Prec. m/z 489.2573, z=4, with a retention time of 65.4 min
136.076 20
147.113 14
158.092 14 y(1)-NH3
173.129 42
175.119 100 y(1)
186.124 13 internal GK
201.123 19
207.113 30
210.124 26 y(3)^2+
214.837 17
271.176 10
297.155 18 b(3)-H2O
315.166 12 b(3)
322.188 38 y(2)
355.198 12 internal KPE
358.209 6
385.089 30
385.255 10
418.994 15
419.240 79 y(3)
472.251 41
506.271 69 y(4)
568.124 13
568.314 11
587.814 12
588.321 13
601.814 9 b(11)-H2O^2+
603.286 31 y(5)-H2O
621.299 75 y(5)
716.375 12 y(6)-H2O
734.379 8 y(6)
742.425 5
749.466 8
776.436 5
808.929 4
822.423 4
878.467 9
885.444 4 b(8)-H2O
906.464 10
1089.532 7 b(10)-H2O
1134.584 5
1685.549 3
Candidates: {"EGKPEKFSFGLLDSPFR": "probable"}
Modifications: none
Chemical formula: C91H136N22O26
Calculated mass: 1952.9996 Da
Bond coverage: 7 of 16
Protein: Structural maintenance of chromosomes flexible hinge domain-containing protein 1 (Smchd1, Q6P5D8)
Location: 820-836
Organism: Mus musculus

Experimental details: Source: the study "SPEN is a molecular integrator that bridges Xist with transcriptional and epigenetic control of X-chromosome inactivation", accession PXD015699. Taxonomy: Mus musculus. The sample: material: nuclear extract; extract: GFP-trap immunoprecipitate. Digested with trypsin. Fragmentation was carried out by HCD, with Q Exactive HF-X as the instrument.